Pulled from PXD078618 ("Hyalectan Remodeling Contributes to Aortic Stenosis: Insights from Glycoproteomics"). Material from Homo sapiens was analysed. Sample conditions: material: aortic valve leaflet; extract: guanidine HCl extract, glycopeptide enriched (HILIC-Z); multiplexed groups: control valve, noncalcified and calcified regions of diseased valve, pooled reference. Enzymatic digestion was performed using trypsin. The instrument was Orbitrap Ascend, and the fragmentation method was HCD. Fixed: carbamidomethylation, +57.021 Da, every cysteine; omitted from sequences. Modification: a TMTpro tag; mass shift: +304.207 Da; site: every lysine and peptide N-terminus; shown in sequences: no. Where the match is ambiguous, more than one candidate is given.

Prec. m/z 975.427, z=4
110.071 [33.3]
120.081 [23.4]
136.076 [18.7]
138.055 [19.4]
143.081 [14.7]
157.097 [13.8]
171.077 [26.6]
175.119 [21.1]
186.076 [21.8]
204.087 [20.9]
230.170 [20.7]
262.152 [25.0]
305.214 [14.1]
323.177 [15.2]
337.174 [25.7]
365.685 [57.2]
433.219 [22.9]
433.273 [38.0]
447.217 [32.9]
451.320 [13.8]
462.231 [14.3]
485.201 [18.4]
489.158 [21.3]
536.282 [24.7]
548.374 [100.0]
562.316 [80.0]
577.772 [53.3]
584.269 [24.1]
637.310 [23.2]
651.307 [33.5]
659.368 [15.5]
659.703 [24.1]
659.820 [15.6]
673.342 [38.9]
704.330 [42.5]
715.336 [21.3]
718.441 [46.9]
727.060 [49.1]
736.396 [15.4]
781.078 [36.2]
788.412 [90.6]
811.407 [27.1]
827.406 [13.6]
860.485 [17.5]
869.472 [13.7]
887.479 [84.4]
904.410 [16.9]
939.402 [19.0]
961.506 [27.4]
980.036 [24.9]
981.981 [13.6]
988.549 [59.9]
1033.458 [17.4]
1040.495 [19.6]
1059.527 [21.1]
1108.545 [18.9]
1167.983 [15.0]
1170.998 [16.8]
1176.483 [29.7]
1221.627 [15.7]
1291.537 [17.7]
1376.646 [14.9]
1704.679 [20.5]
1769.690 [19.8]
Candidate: CAHGYFNFQEGGCTACECSHLGNNCDPK, probability 90%
Chemical formula: C149[13C]14H242N44[15N]4O53S5 | Matched intensity: 32% | Bond coverage: 13 of 27 | Source protein: Laminin subunit alpha-2 (LAMA2, P24043) | Species: Homo sapiens | Neutral mass: 3897.679 Da | Order not fixed by the main ion series: C1-A2, G11-H20, G22-D26
Marked peaks:
y1+: 451.320
y2+: 548.374
y7+: 1108.545
y8+: 1221.627
y18++: 1170.998
b2+: 536.282
b3+: 673.342
b3++: 337.174
b4++: 365.685
b5++: 447.217
b6+: 1040.495
b7++: 577.772
b8++: 651.307
b9++: 715.336
y13-NH3++: 939.402
H immonium: 110.071
F immonium: 120.081
Y immonium: 136.076
tag ion: 305.214